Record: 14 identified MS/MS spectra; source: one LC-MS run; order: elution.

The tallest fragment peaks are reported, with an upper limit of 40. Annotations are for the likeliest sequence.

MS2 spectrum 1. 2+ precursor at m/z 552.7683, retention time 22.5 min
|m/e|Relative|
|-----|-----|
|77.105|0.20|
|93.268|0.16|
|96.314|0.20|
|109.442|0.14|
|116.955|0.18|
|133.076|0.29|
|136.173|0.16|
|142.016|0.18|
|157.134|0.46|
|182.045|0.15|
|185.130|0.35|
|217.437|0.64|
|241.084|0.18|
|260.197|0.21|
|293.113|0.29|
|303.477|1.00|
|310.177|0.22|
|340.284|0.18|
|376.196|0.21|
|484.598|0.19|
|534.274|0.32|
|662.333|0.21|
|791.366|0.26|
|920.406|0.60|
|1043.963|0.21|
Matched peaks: 157.13 a2+; 185.13 b2+; 376.20 y4+; 662.33 y7+; 791.37 y8+; 920.41 y9+
Proposed peptides:
#1 AIEEQSAGGSR [90%]
PTMs: none | Calculated monoisotopic mass: 1103.5207 Da | Mass error: +1.2 ppm

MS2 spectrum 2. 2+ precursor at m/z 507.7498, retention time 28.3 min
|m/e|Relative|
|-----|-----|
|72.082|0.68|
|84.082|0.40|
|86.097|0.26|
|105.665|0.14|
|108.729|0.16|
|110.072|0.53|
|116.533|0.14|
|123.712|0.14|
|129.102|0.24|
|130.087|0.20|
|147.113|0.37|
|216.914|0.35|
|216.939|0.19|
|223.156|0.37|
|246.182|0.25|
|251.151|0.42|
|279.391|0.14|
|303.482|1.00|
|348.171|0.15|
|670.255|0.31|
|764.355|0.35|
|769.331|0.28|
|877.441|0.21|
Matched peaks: 72.08 Imm-V; 84.08 Imm-K-NH3; 86.10 Imm-L/I; 110.07 Imm-H; 129.10 y1-H2O+; 130.09 y1-NH3+; 147.11 y1+; 223.16 a2+; 246.18 y2+; 251.15 b2+; 670.26 b5+; 764.36 y6+; 769.33 b6+; 877.44 y7+
Proposed peptides:
#1 HIEEC[+58.0055]VVK [90%]
From protein: Carnosine dipeptidase 2, isoform A (Cndp2, Q8MT58)

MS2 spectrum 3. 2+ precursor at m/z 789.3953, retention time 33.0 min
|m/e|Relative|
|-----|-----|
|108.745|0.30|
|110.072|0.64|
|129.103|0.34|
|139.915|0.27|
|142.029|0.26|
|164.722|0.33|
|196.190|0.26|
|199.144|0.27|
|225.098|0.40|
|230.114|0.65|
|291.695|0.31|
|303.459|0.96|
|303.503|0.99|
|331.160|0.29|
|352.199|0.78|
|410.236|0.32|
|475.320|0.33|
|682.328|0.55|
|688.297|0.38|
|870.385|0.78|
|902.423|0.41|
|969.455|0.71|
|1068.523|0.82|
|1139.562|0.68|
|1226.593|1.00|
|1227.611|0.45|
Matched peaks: 110.07 Imm-H; 129.10 y1-H2O+; 199.14 int. VV; 225.10 int. HS; 352.20 b3+; 682.33 y13++; 870.39 y8+; 969.46 y9+; 1068.52 y10+; 1139.56 y11+; 1226.59 y12+
Proposed peptides:
#1 TLHSAVVAETSGDYK [90%]
PTMs: none | Calculated monoisotopic mass: 1576.7733 Da | Mass error: +1.7 ppm | From protein: RT07313p (AnnX-RA, D5AEP6)

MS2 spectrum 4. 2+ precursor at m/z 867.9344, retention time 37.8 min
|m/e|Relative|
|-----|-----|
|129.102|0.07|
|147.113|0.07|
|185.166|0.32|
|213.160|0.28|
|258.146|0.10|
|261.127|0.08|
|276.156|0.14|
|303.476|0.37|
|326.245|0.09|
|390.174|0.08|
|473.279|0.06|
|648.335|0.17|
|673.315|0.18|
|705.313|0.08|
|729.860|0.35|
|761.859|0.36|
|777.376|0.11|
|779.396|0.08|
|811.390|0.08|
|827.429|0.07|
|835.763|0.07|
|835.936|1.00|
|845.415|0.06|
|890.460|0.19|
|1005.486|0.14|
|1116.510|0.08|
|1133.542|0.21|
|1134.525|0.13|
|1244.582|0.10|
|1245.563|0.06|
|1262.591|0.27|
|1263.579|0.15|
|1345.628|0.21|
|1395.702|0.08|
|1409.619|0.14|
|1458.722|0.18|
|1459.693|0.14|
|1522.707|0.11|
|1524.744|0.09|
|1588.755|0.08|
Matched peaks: 129.10 y1-H2O+; 147.11 y1+; 185.17 a2+; 213.16 b2+; 258.15 y2-H2O+; 261.13 int. LM[+15.9949]; 276.16 y2+; 326.25 b3+; 473.28 b4+; 648.34 y5+; 673.32 y11-CH4SO++; 705.31 y11++; 729.86 y12-CH4SO++; 761.86 y12++; 777.38 y6+; 779.40 y13-CH4SO++; 811.39 y13++; 835.94 precursor-CH4SO++; 845.42 b7+; 890.46 y7+; 1005.49 y8+; 1116.51 y9-NH3+; 1133.54 y9+; 1244.58 y10-H2O+; 1245.56 y10-NH3+; 1262.59 y10+; 1345.63 y11-CH4SO+; 1409.62 y11+; 1459.69 b12+; 1522.71 y12+; 1588.76 b13+
Proposed peptides:
#1 LVLM[+15.9949]EQDLERSEEK [99%]
PTMs: oxidation on M4 | Calculated monoisotopic mass: 1733.8506 Da | Mass error: +2.1 ppm

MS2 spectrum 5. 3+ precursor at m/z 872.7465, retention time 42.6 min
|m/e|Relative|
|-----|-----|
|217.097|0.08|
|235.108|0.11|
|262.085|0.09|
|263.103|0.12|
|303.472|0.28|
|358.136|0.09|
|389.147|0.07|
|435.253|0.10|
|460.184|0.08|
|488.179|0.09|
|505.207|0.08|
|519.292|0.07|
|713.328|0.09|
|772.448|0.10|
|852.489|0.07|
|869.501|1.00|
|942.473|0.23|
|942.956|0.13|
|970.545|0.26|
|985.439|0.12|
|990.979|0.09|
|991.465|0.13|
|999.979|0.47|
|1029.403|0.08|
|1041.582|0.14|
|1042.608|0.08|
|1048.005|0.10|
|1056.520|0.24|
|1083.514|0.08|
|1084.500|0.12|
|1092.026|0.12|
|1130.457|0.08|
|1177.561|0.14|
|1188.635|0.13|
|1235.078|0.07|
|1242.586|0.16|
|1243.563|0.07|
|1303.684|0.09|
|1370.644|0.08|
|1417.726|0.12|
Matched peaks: 235.11 a2+; 263.10 b2+; 358.14 int. DGNA; 435.25 y7++; 488.18 b5-NH3+; 505.21 b5+; 519.29 y4+; 772.45 y6+; 869.50 y7+; 942.47 y16++; 970.55 y8+; 990.98 y17-H2O++; 991.47 y17-NH3++; 999.98 y17++; 1041.58 y9+; 1048.01 y18-NH3++; 1056.52 y18++; 1083.51 y19-NH3++; 1092.03 y19++; 1177.56 y21++; 1188.64 y10+; 1235.08 y22++; 1303.68 y11+; 1417.73 y12+
Proposed peptides:
#1 FDGNAIDSQNHNDFATPPRPQFK [99%]
PTMs: none | Calculated monoisotopic mass: 2615.2153 Da | Mass error: +0.9 ppm | From protein: Protein transport protein Sec31A (Sec31, A0A0B4LEZ1)

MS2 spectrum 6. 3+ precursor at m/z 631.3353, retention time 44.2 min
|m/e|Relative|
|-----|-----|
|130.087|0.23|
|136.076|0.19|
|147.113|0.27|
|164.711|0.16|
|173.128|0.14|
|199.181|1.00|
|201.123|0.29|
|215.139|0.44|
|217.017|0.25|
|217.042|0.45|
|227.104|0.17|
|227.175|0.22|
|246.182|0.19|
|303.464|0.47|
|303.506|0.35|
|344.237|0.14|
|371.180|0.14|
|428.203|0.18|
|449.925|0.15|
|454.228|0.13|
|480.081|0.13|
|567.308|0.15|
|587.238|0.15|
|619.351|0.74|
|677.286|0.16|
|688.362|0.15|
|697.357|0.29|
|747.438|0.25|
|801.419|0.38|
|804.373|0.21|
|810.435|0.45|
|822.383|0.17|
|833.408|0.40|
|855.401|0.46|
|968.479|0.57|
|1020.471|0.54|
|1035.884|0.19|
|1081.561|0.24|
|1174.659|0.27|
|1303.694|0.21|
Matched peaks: 130.09 y1-NH3+; 147.11 y1+; 199.18 a2+; 227.18 b2+; 246.18 y2+; 619.35 y5+; 747.44 y6+; 801.42 y14-CH4SO++; 833.41 y14++; 1081.56 b10-CH4SO+; 1174.66 y10+; 1303.69 y11+
Proposed peptides:
#1 LLNTM[+15.9949]EGEQLKPEFVK [85%]
PTMs: oxidation on M5 | Calculated monoisotopic mass: 1890.9761 Da | Mass error: +4.2 ppm

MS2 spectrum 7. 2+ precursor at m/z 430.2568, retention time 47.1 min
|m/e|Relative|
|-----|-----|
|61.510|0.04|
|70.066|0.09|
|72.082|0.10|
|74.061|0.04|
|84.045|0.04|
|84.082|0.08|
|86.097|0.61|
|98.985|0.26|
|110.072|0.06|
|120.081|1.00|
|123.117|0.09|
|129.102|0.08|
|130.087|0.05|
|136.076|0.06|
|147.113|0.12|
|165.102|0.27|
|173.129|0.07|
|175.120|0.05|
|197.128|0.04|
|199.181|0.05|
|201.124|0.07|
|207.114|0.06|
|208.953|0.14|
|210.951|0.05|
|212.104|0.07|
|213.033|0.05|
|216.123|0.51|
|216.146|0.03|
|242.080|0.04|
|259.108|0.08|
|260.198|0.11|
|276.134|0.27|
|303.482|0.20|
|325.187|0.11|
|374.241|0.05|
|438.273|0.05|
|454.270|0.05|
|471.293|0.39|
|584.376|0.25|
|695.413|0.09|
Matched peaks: 70.07 Imm-P; 84.05 Imm-Q-NH3; 84.08 Imm-K-NH3; 86.10 Imm-L/I; 120.08 Imm-F; 129.10 y1-H2O+; 130.09 y1-NH3+; 147.11 y1+; 212.10 int. PN; 259.11 b2-NH3+; 260.20 y2+; 276.13 b2+; 325.19 int. LPN; 374.24 y3+; 438.27 int. LPNL; 454.27 y4-NH3+; 471.29 y4+; 584.38 y5+; 695.41 y6-NH3+
Proposed peptides:
#1 FQLPNLK [99%]
PTMs: none | Calculated monoisotopic mass: 858.4963 Da | Mass error: +3.1 ppm

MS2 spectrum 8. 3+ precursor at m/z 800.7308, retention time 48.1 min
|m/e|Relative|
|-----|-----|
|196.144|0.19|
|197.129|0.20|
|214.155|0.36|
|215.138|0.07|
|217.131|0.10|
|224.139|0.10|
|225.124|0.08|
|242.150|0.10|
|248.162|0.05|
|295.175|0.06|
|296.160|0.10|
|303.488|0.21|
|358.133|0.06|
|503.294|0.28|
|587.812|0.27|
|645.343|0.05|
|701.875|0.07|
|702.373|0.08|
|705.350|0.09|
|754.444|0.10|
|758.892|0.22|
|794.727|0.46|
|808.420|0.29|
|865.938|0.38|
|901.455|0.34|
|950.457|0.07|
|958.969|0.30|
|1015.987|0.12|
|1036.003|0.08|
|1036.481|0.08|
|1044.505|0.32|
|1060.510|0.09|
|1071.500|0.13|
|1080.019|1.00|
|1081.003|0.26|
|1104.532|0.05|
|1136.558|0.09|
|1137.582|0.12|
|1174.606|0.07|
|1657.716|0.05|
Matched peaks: 214.16 a2+; 224.14 b2-H2O+; 225.12 b2-NH3+; 242.15 b2+; 295.18 b3-H2O+; 296.16 b3-NH3+; 358.13 int. AGND; 503.29 y4+; 587.81 y10++; 701.88 y12++; 702.37 y12++ isotope; 705.35 y6+; 758.89 y13++; 794.73 precursor-H2O+++; 808.42 y14++; 865.94 y15++; 901.46 y16++; 950.46 y17-NH3++; 958.97 y17++; 1015.99 y18++; 1036.00 y19-NH3++; 1044.51 y19++; 1071.50 y20-NH3++; 1080.02 y20++; 1104.53 b21-H2O++; 1136.56 y21++; 1174.61 y10+
Proposed peptides:
#1 QIAGNDADVNLDALRESDLQSR [99%]
PTMs: none | Calculated monoisotopic mass: 2399.1677 Da | Mass error: +1.2 ppm

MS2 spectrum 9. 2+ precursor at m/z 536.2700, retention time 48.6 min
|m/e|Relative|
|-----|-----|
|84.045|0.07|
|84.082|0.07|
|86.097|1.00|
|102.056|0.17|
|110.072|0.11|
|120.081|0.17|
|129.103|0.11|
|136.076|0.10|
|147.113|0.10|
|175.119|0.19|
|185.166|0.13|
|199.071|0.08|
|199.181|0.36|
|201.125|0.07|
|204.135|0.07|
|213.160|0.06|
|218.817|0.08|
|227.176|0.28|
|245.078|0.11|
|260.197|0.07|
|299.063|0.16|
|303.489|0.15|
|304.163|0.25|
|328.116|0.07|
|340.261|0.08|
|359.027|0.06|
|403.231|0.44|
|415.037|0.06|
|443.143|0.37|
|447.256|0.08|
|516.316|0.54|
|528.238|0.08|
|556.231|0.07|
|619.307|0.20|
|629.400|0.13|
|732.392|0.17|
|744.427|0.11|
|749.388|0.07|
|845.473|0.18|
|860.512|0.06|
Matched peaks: 84.05 a1+; 86.10 Imm-L/I; 102.06 Imm-E; 175.12 y1+; 185.17 int. LV-CO; 199.07 b2+; 199.18 int. LL-CO; 213.16 int. LV; 227.18 int. LL; 245.08 int. ED; 304.16 y2+; 328.12 b3+; 403.23 y3+; 443.14 b4+; 516.32 y4+; 556.23 b5+; 629.40 y5+; 744.43 y6+
Proposed peptides:
#1 [-17.0265]-QSEDLLVER [99%]
PTMs: cyclisation to pyroglutamate on the N-terminus | Calculated monoisotopic mass: 1070.5244 Da | Mass error: +1.0 ppm | From protein: Protein nessun dorma (nesd, Q9VIP0)

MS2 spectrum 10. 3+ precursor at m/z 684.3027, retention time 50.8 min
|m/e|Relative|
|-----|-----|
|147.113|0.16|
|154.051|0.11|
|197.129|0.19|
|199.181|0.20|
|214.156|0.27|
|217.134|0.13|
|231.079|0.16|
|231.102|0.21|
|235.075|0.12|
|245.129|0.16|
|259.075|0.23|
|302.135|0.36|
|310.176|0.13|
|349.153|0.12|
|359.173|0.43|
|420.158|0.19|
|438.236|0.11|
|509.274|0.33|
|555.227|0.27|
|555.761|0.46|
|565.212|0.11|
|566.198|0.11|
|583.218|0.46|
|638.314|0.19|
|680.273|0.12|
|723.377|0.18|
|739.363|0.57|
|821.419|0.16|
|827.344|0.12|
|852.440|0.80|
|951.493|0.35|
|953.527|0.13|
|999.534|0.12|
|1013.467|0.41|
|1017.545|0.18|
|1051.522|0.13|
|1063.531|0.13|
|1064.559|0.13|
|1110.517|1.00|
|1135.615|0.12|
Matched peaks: 147.11 y1+; 217.13 int. PF-CO; 231.08 int. PC[+58.0055]-CO; 235.08 b2+; 245.13 int. PF; 259.08 int. PC[+58.0055]; 310.18 y2+; 349.15 int. QGY; 359.17 int. PFN; 420.16 b4+; 438.24 y3+; 509.27 y4+; 555.23 a5+; 555.76 y9++; 565.21 b5-H2O+; 566.20 b5-NH3+; 583.22 b5+; 638.31 y5+; 680.27 b6+; 739.36 y6+; 827.34 b7+; 852.44 y7+; 1013.47 y8+; 1110.52 y9+
Proposed peptides:
#1 SM[+15.9949]QGYPFNPC[+58.0055]LTEAQYK [90%]
From protein: Arginine kinase 1 (Argk1, P48610)
Likely co-fragmented peptide: TEAIVEFVASGSR (2+), giving 302.14 b3+; 723.38 y7+; 951.49 y9+; 1135.62 y11+

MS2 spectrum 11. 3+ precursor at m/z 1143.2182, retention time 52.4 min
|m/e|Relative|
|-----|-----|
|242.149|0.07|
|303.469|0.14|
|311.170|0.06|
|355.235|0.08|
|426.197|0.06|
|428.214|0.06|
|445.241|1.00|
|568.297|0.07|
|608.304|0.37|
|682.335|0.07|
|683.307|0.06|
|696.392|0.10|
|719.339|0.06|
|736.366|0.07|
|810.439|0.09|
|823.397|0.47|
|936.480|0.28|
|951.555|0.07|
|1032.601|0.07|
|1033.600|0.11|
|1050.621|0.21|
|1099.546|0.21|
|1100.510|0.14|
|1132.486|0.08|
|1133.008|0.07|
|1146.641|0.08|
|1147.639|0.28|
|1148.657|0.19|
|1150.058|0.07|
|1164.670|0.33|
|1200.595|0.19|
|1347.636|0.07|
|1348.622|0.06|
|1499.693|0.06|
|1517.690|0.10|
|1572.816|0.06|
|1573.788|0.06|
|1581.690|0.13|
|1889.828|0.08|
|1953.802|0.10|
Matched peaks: 242.15 b2+; 311.17 int. VNP; 355.24 b3+; 426.20 int. PNVD; 428.21 y4-NH3+; 445.24 y4+; 568.30 int. PEELV; 608.30 y5+; 719.34 y6-NH3+; 736.37 y6+; 823.40 y7+; 936.48 y8+; 951.56 b8+; 1032.60 b9-H2O+; 1033.60 b9-NH3+; 1050.62 b9+; 1099.55 y9+; 1132.49 y19++; 1146.64 b10-H2O+; 1147.64 b10-NH3+; 1164.67 b10+; 1200.60 y10+; 1347.64 y11+; 1517.69 y13-CH4SO+; 1572.82 b14-NH3+; 1581.69 y13+; 1889.83 y16-CH4SO+; 1953.80 y16+
Proposed peptides:
#1 QLIKPEELVNPNVDEQSM[+15.9949]M[+15.9949]TYLSQYPNSK [99%]
PTMs: oxidation on M18 and oxidation on M19 | Calculated monoisotopic mass: 3426.6323 Da | Mass error: +0.1 ppm | From protein: Filamin-A (cher, Q9VEN1)

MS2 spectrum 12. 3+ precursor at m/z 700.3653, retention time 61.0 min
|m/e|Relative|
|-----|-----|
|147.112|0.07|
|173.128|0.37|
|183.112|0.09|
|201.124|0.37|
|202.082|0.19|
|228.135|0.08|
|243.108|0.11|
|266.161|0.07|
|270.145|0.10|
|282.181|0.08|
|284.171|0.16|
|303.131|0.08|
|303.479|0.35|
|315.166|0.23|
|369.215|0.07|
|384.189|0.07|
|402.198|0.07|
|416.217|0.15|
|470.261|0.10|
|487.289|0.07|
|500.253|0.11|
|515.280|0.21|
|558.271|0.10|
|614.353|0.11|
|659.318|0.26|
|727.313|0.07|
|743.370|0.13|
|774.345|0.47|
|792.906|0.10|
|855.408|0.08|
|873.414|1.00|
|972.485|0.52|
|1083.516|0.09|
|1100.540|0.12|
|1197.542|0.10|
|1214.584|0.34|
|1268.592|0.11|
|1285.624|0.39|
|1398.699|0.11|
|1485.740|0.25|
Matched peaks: 147.11 y1+; 173.13 a2+; 183.11 b2-H2O+; 201.12 b2+; 202.08 int. SN; 228.14 int. NL; 243.11 int. NQ; 266.16 y2-H2O+; 270.15 b3-H2O+; 284.17 y2+; 303.13 int. TSN; 315.17 int. SNL; 384.19 b4-H2O+; 402.20 b4+; 416.22 int. TSNL; 487.29 a5+; 515.28 b5+; 558.27 y4+; 614.35 b6+; 659.32 y5+; 743.37 y13++; 774.35 y6+; 792.91 y14++; 855.41 y7-H2O+; 873.41 y7+; 972.49 y8+; 1083.52 y9-NH3+; 1100.54 y9+; 1214.58 y10+; 1268.59 y11-NH3+; 1285.62 y11+; 1398.70 y12+; 1485.74 y13+
Proposed peptides:
#1 VTSNLVSIANQVVDTC[+58.0055]LHK [90%]

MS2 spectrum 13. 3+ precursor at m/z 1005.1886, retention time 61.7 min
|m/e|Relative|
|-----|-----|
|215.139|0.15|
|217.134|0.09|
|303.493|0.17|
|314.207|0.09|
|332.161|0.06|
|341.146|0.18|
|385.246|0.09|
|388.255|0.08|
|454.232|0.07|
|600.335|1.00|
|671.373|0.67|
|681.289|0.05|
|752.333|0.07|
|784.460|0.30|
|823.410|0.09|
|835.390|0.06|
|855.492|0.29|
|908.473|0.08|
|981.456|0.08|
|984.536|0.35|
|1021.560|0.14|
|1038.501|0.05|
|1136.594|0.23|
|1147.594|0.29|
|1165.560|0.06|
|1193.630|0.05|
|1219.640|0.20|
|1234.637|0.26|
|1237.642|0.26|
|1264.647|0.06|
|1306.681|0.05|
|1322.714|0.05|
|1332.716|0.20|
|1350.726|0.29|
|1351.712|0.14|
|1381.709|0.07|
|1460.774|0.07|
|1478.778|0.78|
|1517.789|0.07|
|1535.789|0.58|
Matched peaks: 215.14 b2+; 314.21 b3+; 332.16 int. PFS; 341.15 int. PDQ; 385.25 b4+; 388.26 y3+; 454.23 int. PDQI; 600.34 y5+; 671.37 y6+; 784.46 y7+; 823.41 y15-H2O++; 855.49 y8+; 908.47 b9+; 984.54 y9+; 1021.56 b10+; 1136.59 b11+; 1147.59 y10+; 1219.64 b12-H2O+; 1234.64 y11+; 1237.64 b12+; 1332.72 b13-H2O+; 1350.73 b13+; 1381.71 y12+; 1460.77 b14-H2O+; 1478.78 b14+; 1517.79 b15-H2O+; 1535.79 b15+
Proposed peptides:
#1 TLVAIGTHDLDTLQGPFSYEALAPDQIK [99%]
PTMs: none | Calculated monoisotopic mass: 3012.5444 Da | Mass error: -0.1 ppm | From protein: Phenylalanine--tRNA ligase beta subunit (beta-PheRS, Q9VCA5)

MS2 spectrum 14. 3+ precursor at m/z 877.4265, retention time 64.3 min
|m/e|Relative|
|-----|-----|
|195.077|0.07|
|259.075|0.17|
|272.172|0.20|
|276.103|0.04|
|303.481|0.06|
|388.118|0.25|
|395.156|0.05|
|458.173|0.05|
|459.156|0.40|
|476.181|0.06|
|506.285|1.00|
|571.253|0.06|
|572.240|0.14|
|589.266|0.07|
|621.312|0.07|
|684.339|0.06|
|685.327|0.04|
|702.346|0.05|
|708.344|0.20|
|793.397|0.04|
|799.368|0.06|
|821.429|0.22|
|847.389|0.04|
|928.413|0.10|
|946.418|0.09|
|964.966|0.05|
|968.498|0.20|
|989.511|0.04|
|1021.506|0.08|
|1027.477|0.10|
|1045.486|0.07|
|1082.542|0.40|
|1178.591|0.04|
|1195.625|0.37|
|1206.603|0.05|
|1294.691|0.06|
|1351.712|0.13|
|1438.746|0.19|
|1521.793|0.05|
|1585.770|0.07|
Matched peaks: 259.08 b2-NH3+; 272.17 y2+; 276.10 b2+; 388.12 b3-NH3+; 458.17 b4-H2O+; 459.16 b4-NH3+; 476.18 b4+; 506.29 y4+; 571.25 b5-H2O+; 572.24 b5-NH3+; 589.27 b5+; 621.31 y5+; 684.34 b6-H2O+; 685.33 b6-NH3+; 702.35 b6+; 708.34 y6+; 793.40 y14++; 799.37 b7-H2O+; 821.43 y7+; 928.41 b8-H2O+; 946.42 b8+; 964.97 y17++; 968.50 y8+; 989.51 y18-CH4SO++; 1021.51 y18++; 1027.48 b9-H2O+; 1045.49 b9+; 1082.54 y9+; 1178.59 y10-NH3+; 1195.63 y10+; 1294.69 y11+; 1351.71 y12+; 1438.75 y13+; 1521.79 y14-CH4SO+; 1585.77 y14+
Proposed peptides:
#1 QM[+15.9949]EAILDEVM[+15.9949]SGVLNFLSDPHPR [99%]
PTMs: oxidation on M2 and oxidation on M10 | Calculated monoisotopic mass: 2629.2516 Da | Mass error: +2.3 ppm | From protein: FI07923p (Karybeta3, Q9VN44)

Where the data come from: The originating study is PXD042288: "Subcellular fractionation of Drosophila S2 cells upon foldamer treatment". Organism(s): Drosophila melanogaster. Cells were separated with a subcellular protein fractionation kit with an adapted MNase step, then digested by iST with SP3. Peptides were run on nanoLC C18 with a 50-min gradient and DDA on a Q Exactive HF or Orbitrap Exploris 480. Recorded for this sample: material: cultured cells; medium: Schneider's Drosophila medium; time: 48 h. The digest was prepared with trypsin. Run on Q Exactive HF, fragmented with HCD.